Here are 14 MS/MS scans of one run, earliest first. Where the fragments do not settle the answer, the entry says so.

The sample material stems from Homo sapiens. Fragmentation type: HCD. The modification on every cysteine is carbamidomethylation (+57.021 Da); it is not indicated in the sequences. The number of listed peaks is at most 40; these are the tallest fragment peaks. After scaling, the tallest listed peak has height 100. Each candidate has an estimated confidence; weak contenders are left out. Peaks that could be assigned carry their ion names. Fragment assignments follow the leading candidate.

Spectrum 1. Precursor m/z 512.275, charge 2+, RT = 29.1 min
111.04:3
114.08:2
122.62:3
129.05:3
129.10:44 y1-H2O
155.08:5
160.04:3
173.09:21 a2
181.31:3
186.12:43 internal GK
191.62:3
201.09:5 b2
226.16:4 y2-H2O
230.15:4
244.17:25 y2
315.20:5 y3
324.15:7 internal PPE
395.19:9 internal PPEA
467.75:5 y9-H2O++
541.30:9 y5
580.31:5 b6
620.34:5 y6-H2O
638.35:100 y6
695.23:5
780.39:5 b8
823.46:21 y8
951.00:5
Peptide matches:
1. AEGKPPEAPK - 99%
Source protein: Methionine--tRNA ligase, cytoplasmic (MARS1, P56192)

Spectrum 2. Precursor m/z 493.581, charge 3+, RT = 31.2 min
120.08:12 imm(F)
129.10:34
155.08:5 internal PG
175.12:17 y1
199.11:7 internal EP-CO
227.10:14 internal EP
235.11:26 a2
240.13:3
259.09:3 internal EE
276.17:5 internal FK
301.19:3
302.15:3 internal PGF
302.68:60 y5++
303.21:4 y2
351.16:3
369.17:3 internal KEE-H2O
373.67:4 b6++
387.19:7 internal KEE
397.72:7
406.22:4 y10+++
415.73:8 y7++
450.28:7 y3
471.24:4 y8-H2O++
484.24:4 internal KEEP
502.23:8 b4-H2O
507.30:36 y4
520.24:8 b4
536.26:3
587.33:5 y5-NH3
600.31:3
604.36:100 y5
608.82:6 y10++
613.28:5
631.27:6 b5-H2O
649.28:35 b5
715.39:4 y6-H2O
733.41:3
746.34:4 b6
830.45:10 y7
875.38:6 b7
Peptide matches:
1. DFKEEPEPGFKR - 99%
Source protein: Glutamine--tRNA ligase (QARS1, P47897)

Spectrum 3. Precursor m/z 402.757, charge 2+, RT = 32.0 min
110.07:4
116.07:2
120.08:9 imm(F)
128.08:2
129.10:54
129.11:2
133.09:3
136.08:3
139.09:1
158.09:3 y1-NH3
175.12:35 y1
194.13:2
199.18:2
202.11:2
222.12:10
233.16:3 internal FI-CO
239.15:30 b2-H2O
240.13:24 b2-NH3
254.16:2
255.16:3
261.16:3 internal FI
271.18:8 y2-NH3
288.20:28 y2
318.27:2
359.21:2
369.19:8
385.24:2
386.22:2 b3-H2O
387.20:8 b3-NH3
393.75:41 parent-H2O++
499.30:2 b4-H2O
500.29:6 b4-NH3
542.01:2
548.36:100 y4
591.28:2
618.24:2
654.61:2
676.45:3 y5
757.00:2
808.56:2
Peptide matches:
1. QKFIIR - 95%

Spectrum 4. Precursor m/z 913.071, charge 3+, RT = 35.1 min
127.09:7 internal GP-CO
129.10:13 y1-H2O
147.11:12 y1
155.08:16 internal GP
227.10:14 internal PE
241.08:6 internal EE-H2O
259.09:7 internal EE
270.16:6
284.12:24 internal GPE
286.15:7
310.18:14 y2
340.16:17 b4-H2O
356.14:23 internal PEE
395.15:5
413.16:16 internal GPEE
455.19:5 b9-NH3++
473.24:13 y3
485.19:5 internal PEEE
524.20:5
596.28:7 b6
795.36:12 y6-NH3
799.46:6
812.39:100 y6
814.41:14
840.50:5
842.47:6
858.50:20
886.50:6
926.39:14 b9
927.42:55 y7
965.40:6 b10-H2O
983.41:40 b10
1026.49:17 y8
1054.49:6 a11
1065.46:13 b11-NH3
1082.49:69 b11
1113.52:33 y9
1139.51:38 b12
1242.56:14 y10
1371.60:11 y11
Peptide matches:
1. AATNHTTDNGVGPEEESVDPNQYYK at M+1 - 90%
Source protein: Lysine--tRNA ligase (KARS1, Q15046)

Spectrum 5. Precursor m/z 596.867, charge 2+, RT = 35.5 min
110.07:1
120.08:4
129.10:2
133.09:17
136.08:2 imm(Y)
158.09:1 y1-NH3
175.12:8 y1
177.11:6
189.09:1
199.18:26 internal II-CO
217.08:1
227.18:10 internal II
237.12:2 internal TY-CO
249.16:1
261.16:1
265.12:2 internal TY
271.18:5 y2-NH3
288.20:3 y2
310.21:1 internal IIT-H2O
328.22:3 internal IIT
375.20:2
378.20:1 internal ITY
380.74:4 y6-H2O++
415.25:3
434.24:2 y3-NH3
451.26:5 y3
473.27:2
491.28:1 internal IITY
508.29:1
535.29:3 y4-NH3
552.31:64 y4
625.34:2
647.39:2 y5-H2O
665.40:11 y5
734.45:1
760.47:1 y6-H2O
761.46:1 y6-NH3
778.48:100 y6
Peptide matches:
1. [Carbamyl]-RSKIITYIR - 90%
Source protein: Lysine--tRNA ligase (KARS1, Q15046)

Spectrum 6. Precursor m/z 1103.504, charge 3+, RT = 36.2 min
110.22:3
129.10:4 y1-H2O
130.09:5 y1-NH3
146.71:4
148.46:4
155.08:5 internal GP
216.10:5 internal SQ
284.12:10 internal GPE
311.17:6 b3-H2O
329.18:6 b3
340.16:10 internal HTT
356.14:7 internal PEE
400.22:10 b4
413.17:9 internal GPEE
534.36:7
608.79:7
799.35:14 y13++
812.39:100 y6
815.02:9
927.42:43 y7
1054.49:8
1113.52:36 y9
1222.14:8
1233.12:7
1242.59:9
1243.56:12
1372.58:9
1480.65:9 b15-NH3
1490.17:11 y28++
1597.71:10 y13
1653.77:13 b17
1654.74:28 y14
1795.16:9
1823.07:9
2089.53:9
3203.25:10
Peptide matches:
1. LSQATAAATNHTTDNGVGPEEESVDPNQYYK at M+1 - 60%

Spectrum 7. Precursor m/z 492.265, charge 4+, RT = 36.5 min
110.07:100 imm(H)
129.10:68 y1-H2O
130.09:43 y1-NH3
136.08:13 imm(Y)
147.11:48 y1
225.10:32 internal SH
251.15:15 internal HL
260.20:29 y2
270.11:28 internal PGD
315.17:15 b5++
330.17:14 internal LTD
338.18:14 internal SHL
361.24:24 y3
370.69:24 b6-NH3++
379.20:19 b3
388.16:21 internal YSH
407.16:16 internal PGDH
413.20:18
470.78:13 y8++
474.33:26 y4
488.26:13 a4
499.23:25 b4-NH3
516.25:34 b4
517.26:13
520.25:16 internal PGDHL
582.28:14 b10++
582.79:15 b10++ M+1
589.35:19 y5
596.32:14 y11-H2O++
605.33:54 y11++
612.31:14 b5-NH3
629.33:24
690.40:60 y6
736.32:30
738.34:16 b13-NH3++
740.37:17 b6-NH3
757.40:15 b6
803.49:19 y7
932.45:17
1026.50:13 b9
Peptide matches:
1. KYSHLQPGDHLTDITLK - 99%
Source protein: Lysine--tRNA ligase (KARS1, Q15046)

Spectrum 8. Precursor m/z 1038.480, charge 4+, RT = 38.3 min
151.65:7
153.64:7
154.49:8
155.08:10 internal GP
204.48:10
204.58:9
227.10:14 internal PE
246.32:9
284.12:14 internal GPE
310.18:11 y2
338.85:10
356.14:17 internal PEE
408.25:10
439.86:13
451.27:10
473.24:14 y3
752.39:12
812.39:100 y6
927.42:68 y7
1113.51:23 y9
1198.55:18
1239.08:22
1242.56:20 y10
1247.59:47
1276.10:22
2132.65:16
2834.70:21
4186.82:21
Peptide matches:
1. KELSEKQLSQATAAATNHTTDN[Deamidated]GVGPEEESVDPNQYYK - 40%
2. KELSEKQLSQATAAATN[Deamidated]HTTDNGVGPEEESVDPNQYYK - 10%
The doubt is over which residue is modified.

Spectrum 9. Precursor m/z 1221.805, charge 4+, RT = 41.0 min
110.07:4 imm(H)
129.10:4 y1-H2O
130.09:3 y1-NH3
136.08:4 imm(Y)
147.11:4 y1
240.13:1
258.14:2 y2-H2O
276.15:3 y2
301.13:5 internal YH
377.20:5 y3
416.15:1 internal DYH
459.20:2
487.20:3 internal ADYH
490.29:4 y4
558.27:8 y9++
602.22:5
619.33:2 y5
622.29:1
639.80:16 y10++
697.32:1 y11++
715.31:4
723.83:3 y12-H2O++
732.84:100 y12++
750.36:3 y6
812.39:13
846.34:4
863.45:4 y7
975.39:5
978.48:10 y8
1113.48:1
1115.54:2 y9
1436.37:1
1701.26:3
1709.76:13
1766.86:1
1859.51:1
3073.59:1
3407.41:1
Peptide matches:
1. EIGRQFRNEGIDLTHNPEFTTCEFYMAYADYHDLMEITEK - 90%
Source protein: Lysine--tRNA ligase (KARS1, Q15046)

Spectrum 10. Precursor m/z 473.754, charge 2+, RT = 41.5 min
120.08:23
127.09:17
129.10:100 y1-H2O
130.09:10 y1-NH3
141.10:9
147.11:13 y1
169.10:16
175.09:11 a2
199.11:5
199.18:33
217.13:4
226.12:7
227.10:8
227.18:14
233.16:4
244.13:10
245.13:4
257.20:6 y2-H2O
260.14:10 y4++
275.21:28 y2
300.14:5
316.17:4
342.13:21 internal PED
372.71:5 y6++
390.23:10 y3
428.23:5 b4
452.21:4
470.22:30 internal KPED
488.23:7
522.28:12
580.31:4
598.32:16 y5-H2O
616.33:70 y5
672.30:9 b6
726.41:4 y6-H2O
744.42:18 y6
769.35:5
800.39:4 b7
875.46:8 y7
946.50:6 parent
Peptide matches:
1. AMKPEDKK - 99%
Source protein: Lysine--tRNA ligase (KARS1, Q15046)

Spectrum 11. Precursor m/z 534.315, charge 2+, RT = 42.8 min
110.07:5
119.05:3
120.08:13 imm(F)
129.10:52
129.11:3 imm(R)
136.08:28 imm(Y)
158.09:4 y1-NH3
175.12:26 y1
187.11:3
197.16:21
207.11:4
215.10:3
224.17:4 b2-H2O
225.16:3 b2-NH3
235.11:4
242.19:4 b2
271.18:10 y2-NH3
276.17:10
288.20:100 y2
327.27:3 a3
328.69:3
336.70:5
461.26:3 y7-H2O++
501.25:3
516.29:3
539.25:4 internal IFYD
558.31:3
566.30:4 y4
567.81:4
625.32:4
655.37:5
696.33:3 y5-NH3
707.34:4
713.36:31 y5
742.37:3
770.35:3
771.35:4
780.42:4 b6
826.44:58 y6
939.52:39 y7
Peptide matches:
1. KLIFYDLR - 99%
Source protein: Lysine--tRNA ligase (KARS1, Q15046)

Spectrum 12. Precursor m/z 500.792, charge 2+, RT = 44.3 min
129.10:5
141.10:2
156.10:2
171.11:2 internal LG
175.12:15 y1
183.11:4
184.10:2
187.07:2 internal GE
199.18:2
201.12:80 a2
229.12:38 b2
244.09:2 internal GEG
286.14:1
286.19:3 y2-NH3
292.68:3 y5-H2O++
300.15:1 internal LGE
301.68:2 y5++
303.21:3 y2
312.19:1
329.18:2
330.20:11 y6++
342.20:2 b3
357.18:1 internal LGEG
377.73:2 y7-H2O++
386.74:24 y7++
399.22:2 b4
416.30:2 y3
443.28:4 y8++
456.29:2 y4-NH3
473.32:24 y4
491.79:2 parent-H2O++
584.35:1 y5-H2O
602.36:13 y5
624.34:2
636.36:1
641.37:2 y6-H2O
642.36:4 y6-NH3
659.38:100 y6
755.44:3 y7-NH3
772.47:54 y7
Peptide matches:
1. DLLGEGLKR - 99%
Source protein: Arginine--tRNA ligase, cytoplasmic (RARS1, P54136)

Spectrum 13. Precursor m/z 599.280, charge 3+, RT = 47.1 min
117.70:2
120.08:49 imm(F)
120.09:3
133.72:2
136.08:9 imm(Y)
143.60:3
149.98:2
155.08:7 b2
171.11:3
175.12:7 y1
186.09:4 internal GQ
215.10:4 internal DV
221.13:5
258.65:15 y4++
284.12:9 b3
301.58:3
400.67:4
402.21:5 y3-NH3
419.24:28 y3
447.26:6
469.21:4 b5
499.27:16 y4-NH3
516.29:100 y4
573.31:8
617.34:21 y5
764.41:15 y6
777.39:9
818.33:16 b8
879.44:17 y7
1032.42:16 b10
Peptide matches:
1. GPEGQAYDVDFTPPFR - 99%
Source protein: Lysine--tRNA ligase (KARS1, Q15046)

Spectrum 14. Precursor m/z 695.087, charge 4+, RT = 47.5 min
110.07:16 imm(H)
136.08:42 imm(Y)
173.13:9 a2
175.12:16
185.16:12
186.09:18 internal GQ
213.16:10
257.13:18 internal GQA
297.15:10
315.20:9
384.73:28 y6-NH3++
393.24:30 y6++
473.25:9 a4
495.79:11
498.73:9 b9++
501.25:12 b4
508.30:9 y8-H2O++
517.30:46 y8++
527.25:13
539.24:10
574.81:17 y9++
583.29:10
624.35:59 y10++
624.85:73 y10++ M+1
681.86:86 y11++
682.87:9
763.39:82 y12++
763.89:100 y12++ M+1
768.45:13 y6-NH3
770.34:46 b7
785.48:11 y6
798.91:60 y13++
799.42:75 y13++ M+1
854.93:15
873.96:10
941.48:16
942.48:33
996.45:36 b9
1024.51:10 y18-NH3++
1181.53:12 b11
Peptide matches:
1. VTYHPDGPEGQAYDVDFTPPFRRI - 90%
Source protein: Lysine--tRNA ligase (KARS1, Q15046)